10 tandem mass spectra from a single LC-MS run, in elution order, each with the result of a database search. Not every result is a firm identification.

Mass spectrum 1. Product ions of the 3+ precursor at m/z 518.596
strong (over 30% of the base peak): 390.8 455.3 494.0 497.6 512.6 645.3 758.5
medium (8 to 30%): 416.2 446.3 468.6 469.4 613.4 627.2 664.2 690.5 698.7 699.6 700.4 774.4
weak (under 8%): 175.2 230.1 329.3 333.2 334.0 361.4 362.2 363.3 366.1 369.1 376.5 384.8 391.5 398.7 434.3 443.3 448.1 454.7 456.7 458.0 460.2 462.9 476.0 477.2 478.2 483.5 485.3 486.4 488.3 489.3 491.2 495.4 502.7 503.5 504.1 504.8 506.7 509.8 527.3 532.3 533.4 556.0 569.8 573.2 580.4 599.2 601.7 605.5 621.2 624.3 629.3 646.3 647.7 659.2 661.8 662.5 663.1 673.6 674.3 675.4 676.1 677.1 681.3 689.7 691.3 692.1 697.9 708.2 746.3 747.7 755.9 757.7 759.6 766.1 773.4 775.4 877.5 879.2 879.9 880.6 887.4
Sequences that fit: unidentified

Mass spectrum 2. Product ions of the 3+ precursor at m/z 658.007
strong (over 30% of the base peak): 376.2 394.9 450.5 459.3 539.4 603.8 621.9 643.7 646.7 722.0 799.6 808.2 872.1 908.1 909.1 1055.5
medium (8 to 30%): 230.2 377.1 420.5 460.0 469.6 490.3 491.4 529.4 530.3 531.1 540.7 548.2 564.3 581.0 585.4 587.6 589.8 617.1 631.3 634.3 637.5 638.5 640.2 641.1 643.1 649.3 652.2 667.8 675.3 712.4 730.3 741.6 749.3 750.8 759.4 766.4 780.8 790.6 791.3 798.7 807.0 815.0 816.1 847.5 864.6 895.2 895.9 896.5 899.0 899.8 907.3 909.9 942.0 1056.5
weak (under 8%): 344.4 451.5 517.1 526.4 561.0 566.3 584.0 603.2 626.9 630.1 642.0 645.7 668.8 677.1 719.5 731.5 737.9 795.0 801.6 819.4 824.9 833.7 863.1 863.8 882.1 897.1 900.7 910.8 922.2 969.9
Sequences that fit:
- [+229.1629]-NGETVPIDEQFDK[+229.1629] and a sodium ion in place of a proton (+21.982 Da), position not fixed by the fragments (prob. 90%)
Annotation:
376.2 → y1
377.1 → y1 iso1
491.4 → y2
517.1 → y6(2+)
530.3 → b3
539.4 → b8(2+)
603.8 → b9(2+)
621.9 → y8(2+)
631.3 → b4
652.2 → precursor-H2O(3+)
667.8 → b10(2+)
712.4 → b5-H2O
722.0 → y10(2+)
730.3 → b5
741.6 → b11(2+)
766.4 → y4
815.0 → y12(2+)

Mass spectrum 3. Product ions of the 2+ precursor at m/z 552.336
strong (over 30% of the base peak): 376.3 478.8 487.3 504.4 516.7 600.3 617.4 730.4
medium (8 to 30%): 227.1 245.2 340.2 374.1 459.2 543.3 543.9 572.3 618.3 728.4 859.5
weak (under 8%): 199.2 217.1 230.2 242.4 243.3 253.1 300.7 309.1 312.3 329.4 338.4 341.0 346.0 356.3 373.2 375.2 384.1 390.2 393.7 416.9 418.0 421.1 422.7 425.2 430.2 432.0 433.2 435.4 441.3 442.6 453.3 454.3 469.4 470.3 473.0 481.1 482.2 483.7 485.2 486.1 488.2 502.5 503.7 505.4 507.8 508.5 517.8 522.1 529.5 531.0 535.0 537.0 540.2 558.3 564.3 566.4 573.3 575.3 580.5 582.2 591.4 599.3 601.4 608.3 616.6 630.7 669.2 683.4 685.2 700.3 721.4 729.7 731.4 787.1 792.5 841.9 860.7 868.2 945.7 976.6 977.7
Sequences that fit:
- FPEILQK[+229.1629] (prob. 99%)
Annotation:
217.1 → a2
227.1 → b2-H2O
245.2 → b2
374.1 → b3
375.2 → b3 iso1
376.3 → y1
459.2 → a4
478.8 → y6(2+)
487.3 → b4
488.2 → b4 iso1
504.4 → y2
505.4 → y2 iso1
543.3 → precursor-H2O(2+)
572.3 → a5
582.2 → b5-H2O
600.3 → b5
601.4 → b5 iso1
617.4 → y3
618.3 → y3 iso1
728.4 → b6
730.4 → y4
731.4 → y4 iso1
859.5 → y5

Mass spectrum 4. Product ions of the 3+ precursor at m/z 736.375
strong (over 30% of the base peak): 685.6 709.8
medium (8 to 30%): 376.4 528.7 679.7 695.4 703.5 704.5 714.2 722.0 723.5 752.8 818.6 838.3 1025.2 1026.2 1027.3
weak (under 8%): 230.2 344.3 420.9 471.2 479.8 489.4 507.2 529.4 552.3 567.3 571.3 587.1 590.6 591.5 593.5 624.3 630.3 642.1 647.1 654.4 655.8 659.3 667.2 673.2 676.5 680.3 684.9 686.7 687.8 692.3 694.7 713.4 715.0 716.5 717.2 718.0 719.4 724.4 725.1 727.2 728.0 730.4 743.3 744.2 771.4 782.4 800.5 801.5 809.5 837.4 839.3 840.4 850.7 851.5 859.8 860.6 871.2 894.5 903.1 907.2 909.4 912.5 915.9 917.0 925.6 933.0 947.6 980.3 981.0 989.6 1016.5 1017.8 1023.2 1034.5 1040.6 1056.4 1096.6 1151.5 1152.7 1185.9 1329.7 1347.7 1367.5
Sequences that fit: not identified

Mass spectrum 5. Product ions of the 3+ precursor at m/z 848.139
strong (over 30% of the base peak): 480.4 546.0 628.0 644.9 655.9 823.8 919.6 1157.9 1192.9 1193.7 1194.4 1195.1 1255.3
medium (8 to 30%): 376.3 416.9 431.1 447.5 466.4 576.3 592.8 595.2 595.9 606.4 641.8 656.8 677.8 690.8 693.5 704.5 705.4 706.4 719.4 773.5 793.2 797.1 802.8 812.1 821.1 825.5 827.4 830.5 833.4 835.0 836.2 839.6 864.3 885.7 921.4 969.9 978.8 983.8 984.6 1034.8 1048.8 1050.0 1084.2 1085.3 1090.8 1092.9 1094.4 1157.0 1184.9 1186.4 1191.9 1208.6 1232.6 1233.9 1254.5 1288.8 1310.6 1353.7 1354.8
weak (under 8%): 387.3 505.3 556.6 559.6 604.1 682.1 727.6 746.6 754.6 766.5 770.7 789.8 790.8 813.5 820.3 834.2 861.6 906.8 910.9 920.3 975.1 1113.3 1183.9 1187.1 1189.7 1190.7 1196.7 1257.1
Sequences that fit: no reliable match

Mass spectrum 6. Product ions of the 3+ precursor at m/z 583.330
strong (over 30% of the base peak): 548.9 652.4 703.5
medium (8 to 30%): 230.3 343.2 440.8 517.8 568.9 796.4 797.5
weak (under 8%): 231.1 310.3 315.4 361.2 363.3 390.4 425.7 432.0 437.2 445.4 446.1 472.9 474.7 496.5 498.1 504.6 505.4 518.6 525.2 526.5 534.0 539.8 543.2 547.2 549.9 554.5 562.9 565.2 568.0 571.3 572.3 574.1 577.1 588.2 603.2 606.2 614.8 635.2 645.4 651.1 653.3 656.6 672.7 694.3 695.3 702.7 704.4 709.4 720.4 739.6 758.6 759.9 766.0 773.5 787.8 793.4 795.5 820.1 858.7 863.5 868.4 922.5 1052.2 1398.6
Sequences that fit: unassigned

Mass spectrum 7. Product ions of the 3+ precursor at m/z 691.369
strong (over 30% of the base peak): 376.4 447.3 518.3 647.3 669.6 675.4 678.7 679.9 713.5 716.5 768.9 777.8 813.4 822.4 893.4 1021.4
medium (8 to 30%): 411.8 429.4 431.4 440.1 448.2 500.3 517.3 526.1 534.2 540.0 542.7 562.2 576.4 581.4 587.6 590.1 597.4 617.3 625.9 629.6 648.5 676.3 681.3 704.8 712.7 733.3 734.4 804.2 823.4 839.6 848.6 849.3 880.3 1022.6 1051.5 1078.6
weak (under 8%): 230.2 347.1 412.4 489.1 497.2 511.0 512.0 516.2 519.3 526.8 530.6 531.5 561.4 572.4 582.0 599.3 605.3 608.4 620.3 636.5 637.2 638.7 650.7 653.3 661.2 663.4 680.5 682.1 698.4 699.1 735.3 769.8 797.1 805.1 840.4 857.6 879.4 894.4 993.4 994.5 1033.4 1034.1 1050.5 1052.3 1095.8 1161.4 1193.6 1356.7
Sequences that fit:
- [+229.1629]-FNALFAQGN[-17.0265]YSEAAK[+229.1629] (prob. 75%)
- another sequence or form (prob. 25%)
Annotation:
376.4 → y1
411.8 → b5(2+)
447.3 → y2
448.2 → y2 iso1
500.3 → y3-H2O
517.3 → y8-H2O(2+)
518.3 → y3
519.3 → y3 iso1
526.1 → y8(2+)
534.2 → a3
540.0 → b8(2+)
562.2 → b3
581.4 → y9-H2O(2+)
590.1 → y9(2+)
617.3 → y10-NH3(2+) or y10-H2O(2+)
625.9 → y10(2+)
647.3 → y4
648.5 → y4 iso1
669.6 → b10(2+)
675.4 → b4
676.3 → b4 iso1
713.5 → b11(2+)
734.4 → y5
735.3 → y5 iso1
768.9 → b12-H2O(2+)
777.8 → b12(2+)
813.4 → b13(2+)
822.4 → b5
823.4 → b5 iso1
839.6 → y14-H2O(2+)
848.6 → y14(2+)
849.3 → b14(2+)
879.4 → y6-H2O
893.4 → b6
894.4 → b6 iso1
994.5 → y7
1021.4 → b7
1022.6 → b7 iso1
1033.4 → y8-H2O
1051.5 → y8
1078.6 → b8

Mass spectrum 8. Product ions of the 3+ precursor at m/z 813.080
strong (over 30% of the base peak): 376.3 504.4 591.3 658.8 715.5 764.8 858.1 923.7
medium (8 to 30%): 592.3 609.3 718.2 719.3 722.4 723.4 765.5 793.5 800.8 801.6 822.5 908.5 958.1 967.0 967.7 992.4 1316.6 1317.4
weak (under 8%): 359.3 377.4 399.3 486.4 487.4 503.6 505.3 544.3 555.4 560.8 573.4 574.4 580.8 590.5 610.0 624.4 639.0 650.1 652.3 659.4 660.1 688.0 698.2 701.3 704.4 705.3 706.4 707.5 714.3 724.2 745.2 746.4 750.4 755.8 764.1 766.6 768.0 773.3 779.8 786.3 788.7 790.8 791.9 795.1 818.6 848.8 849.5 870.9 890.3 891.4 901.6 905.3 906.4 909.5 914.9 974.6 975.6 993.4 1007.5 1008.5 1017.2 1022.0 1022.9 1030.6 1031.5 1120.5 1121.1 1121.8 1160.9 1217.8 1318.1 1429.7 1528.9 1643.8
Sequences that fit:
- [+229.1629]-EANNC[+57.0215]SSPAGVLVDAMSQK[+229.1629] picked at isotope +1 (prob. 99%)
Annotation:
376.3 → y1
377.4 → y1 iso1
504.4 → y2
505.3 → y2 iso1
544.3 → b3
573.4 → y3-H2O
580.8 → b9(2+)
591.3 → y3
592.3 → y3 iso1
609.3 → b10(2+)
639.0 → y10(2+)
658.8 → b11(2+)
715.5 → b12(2+)
722.4 → y4
723.4 → y4 iso1
764.8 → b13(2+)
793.5 → y5
800.8 → y14-H2O(2+)
822.5 → b14(2+)
858.1 → b15(2+)
905.3 → b6
906.4 → b6 iso1
908.5 → y6
909.5 → y6 iso1
923.7 → b16(2+)
958.1 → b17-H2O(2+)
967.0 → b17(2+)
992.4 → b7
993.4 → b7 iso1
1007.5 → y7
1008.5 → y7 iso1
1316.6 → b11
1429.7 → b12
1528.9 → b13
1643.8 → b14

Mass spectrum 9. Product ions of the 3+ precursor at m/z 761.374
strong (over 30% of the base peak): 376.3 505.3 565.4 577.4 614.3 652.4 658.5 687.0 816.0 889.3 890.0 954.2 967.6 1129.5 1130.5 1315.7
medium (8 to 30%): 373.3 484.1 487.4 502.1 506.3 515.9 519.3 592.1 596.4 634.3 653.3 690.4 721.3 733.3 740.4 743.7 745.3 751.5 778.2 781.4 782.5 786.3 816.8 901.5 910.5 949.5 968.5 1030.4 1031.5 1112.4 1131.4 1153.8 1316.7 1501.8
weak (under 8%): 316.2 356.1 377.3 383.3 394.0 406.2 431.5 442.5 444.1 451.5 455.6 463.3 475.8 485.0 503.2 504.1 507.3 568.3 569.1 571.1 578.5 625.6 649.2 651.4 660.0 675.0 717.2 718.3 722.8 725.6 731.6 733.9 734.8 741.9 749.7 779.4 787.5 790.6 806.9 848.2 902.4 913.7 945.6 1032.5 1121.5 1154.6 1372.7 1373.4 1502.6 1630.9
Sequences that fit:
- [+229.1629]-EC[+57.0215]PGLDEVWGEEFEK[+229.1629] (prob. 99%)
Annotation:
376.3 → y1
377.3 → y1 iso1
505.3 → y2
506.3 → y2 iso1
515.9 → b7(2+)
519.3 → b2
565.4 → b8(2+)
577.4 → y7(2+)
634.3 → y3-H2O
649.2 → b9-H2O(2+)
652.4 → y3
653.3 → y3 iso1
658.5 → b9(2+)
687.0 → b10(2+)
751.5 → b11(2+)
781.4 → y4
786.3 → b5
806.9 → b12-H2O(2+)
816.0 → b12(2+)
889.3 → b13(2+)
901.5 → b6
902.4 → b6 iso1
910.5 → y5
949.5 → y6-H2O
954.2 → b14(2+)
967.6 → y6
968.5 → y6 iso1
1030.4 → b7
1031.5 → b7 iso1
1129.5 → b8
1130.5 → b8 iso1
1315.7 → b9
1316.7 → b9 iso1
1372.7 → b10

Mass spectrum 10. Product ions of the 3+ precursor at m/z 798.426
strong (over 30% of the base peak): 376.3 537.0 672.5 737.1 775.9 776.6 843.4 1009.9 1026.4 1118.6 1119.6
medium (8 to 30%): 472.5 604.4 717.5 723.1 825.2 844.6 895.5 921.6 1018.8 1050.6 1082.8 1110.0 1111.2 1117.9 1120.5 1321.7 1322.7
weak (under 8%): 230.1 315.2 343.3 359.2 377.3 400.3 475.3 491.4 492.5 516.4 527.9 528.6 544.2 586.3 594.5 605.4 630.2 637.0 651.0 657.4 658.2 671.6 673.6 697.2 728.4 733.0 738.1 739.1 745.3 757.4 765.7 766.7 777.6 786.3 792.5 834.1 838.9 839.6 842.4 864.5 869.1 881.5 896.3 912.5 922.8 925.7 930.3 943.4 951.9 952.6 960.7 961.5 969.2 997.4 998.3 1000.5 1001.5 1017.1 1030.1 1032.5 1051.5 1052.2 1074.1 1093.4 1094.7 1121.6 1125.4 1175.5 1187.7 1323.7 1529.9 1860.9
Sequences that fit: no reliable match

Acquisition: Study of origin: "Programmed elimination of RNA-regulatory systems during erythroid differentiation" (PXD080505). Species listed for the study: Homo sapiens and Mus musculus. Sorted reticulocytes lysed in urea, reduced/alkylated, chloroform-methanol precipitated, Trypsin/LysC digested, TMT labeled, pooled, basic pH reversed-phase fractionated (12 fractions), nanoLC on Accucore C18, Orbitrap Lumos/Ascend with FAIMS in SPS-MS3 mode. Sample details: material: sorted blood reticulocytes; method: TMT multiplexed, SPS-MS3 with FAIMS; fraction: BPRP fraction 06. For digestion, trypsin was used. Fragmentation used: CID. Fragments were measured at unit resolution, so match them within 0.5 m/z.